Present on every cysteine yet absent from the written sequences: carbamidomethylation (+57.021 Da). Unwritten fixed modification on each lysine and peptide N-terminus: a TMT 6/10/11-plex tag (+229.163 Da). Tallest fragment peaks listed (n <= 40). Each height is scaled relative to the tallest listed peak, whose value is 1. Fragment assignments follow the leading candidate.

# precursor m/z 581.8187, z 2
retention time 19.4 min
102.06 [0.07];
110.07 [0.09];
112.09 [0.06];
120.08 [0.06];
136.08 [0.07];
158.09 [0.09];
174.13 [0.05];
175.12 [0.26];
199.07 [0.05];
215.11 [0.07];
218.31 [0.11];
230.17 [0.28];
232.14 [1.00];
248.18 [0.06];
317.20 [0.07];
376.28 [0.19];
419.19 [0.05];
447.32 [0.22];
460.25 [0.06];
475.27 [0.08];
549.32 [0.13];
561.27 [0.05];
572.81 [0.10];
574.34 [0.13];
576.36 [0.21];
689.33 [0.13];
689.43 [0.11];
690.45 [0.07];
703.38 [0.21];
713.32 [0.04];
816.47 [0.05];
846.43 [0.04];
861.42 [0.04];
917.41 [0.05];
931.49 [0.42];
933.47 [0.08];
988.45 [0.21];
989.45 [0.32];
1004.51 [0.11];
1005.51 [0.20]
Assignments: 175.12 y1 +R; 232.14 y2 +G; 460.25 y4 +LD; 846.43 y8; 317.20 b1 +S; 475.27 b3 +SA; 574.34 b4 +V; 703.38 b5 +E; 816.47 b6 +L; 931.49 b7 +D; 158.09 y1-NH3; 215.11 y2-NH3; 102.06 imm. E; 112.09 imm. R-NH3; 230.17 intact tag
Sequence: SSAVELDGR
ID confidence: 99%
PTMs: only the fixed ones | Theoretical neutral mass: 1161.6193 Da | Matched intensity: 51% | Bonds covered: 7 of 8 | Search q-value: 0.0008 | Organism: Rattus norvegicus | Order taken from the database: S2-A3

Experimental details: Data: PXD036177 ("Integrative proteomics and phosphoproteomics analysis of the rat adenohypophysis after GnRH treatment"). Source organism: Rattus norvegicus. Sample conditions: material: adenohypophysis; multiplexed conditions: negative control and GnRH (gonadorelin) treated. Digest: trypsin. Fragmentation by HCD; spectra measured on Q Exactive HF.